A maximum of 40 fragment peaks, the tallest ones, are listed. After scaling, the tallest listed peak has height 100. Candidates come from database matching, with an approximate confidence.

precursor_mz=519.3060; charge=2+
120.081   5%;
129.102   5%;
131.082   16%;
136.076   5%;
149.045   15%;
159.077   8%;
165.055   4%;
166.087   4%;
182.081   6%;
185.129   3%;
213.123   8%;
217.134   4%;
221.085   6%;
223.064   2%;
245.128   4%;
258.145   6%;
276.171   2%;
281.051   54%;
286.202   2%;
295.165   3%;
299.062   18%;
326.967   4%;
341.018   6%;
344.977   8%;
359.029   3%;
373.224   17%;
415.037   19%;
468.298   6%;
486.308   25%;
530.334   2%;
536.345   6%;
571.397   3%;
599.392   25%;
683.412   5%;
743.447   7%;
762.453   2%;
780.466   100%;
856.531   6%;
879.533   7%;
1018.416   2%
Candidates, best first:
1) SAVPFKILY (prob. 99%)
Elemental formula: C52H80N10O12
Monoisotopic mass: 1036.5957 Da
Precursor error: +1.7 ppm
Explained intensity: 59%
From protein: Receptor-type tyrosine-protein phosphatase F (PTPRF, P10586)
Protein's organism: Homo sapiens
Precursor neutral mass: 1036.597 Da
Residues whose order the peaks leave open: S1-A2, K6-I7
Peak identities:
- y1, 182.081
- y2, 295.165
- y4, 536.345
- y5, 683.412
- y6, 780.466
- y7, 879.533
- b2, 159.077
- b3, 258.145
- b7, 743.447
- b8, 856.531
- a2, 131.082
- internal PF-CO, 217.134
- internal PF, 245.128
- internal FK, 276.171
- internal PFK, 373.224
- internal PFKI, 486.308
- internal PFKIL, 599.392
- imm. F, 120.081
- imm. Y, 136.076

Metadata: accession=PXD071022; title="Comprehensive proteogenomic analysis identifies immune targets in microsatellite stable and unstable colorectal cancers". Taxonomy: Homo sapiens. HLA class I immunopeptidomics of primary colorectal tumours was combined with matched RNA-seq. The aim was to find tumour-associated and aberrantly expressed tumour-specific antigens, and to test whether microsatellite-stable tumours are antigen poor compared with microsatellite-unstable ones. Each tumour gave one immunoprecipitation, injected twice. The sample: material: primary tumor tissue (colon); clinical group: colorectal adenocarcinoma; extract: HLA class I peptides (W6/32 immunoprecipitation). Digestion enzyme: none used. For these measurements the instrument was Orbitrap Ascend.